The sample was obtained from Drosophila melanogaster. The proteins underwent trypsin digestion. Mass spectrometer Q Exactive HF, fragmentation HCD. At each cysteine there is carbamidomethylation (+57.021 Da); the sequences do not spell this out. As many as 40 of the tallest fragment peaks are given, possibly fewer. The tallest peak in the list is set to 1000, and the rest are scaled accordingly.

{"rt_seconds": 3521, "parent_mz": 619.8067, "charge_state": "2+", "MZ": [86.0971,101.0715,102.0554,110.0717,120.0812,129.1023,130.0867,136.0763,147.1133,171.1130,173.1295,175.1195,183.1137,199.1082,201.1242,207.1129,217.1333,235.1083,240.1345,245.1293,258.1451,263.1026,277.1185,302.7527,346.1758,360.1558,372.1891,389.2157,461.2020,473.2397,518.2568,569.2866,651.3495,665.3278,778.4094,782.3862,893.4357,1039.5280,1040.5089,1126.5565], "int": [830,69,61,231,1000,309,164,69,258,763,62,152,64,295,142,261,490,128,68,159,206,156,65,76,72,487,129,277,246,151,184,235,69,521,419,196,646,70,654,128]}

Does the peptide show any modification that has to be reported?
No reportable modification.

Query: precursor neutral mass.
It is 1237.599 Da, since (m/z − 1.00728) × 2 gives that value.

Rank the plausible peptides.
TPFDLFENQK 0.99

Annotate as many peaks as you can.
- 86.0971: imm(L/I)
- 101.0715: imm(Q)
- 102.0554: imm(E)
- 120.0812: imm(F)
- 129.1023: y_1-18
- 130.0867: y_1-17
- 147.1133: y_1
- 171.1130: a_2
- 199.1082: b_2
- 217.1333: internal-PF-28
- 235.1083: internal-FD-28
- 245.1293: internal-PF
- 258.1451: y_2-17
- 263.1026: internal-FD
- 277.1185: internal-FE
- 346.1758: b_3
- 360.1558: internal-PFD
- 372.1891: y_3-17
- 389.2157: y_3
- 461.2020: b_4
- 473.2397: internal-PFDL
- 518.2568: y_4
- 569.2866: y_9^2
- 665.3278: y_5
- 778.4094: y_6
- 893.4357: y_7
- 1040.5089: y_8

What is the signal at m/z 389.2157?
The signal at m/z 389.2157 corresponds to y_3, namely the last 3 residues (NQK), charge 1+.

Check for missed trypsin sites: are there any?
No site was missed.

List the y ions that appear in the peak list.
y1, y3, y4, y5, y6, y7, y8 and y9.